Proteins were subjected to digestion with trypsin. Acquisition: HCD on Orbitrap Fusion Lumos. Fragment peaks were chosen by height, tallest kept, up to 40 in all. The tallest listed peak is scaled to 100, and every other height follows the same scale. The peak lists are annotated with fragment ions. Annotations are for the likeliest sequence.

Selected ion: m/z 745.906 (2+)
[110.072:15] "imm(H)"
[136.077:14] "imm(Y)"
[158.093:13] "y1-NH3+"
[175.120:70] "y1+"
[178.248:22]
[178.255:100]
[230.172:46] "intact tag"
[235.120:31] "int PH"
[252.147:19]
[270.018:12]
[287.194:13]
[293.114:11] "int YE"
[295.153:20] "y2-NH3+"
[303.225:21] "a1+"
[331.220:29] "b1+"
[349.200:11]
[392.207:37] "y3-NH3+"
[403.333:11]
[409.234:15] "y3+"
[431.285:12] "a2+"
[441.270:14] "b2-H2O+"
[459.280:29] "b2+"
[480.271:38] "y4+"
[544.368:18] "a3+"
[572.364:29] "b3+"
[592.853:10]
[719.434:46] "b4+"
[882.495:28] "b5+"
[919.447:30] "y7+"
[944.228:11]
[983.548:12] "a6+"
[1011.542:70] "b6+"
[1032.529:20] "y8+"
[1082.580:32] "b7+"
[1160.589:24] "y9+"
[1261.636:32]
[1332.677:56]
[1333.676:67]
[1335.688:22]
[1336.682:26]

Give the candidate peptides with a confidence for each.
[TMT6plex]-TQIFYEAPHR (very high)